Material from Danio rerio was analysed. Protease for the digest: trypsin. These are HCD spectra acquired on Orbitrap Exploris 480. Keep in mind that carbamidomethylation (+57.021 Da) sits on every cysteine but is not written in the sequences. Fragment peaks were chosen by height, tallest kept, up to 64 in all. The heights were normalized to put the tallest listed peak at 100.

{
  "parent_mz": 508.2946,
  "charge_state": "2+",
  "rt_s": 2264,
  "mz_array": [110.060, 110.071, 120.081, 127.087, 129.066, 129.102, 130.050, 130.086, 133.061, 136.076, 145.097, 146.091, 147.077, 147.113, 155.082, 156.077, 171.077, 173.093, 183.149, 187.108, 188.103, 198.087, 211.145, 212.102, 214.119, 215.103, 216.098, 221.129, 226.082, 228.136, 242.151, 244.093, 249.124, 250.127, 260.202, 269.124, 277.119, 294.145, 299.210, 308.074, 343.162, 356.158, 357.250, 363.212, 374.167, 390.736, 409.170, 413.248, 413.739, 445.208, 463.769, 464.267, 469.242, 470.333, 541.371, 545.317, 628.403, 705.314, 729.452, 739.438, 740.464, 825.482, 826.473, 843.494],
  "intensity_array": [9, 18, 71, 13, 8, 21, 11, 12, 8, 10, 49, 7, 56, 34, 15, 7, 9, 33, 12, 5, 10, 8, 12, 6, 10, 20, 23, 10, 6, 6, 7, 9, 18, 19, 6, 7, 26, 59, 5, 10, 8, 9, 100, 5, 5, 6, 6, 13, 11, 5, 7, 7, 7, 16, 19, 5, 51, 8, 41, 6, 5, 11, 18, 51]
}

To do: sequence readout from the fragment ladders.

Precursor: m/z 508.2946; charge: 2+; neutral mass: 1014.575 Da.

The y series is read from the C-terminus and starts from water plus a proton (19.018):
y1 147.113: +128.095 = K
y3 357.250: +210.137 = tentatively L/I + P, order unknown
y4 470.333: +113.083 = L/I
y5 541.371: +71.038 = A
y6 628.403: +87.032 = S
y7 729.452: +101.049 = T
y8 843.494: +114.042 = N
What remains between the final y ion and the whole peptide (MH+)? 172.09 = tentatively A + T, order unknown

Putting the steps together: [gap 172.09]NTSAL[gap 210.137]K. This is not a full sequence. Leu and Ile weigh the same, so both are written L.

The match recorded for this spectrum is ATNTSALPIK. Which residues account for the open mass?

- AT: calculated 172.085, observed 172.09
- PI: calculated 210.137, observed 210.137
The whole peptide comes to 1014.571 Da, against 1014.575 measured.

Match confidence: near certain
Fragment matches: {"129.10": "y1-18", "130.09": "y1-17", "145.10": "a2", "147.11": "y1", "155.08": "b2-18", "173.09": "b2", "183.15": "int LP-28", "188.10": "int TN-28", "198.09": "int TN-18", "211.15": "int LP", "216.10": "int TN", "269.12": "b3-18", "357.25": "y3", "374.17": "int NTSA", "413.25": "y8-18^2", "413.74": "y8-17^2", "463.77": "y9-18^2", "464.27": "y9-18^2 iso1", "470.33": "y4", "541.37": "y5", "628.40": "y6", "729.45": "y7", "825.48": "y8-18", "826.47": "y8-17", "843.49": "y8"}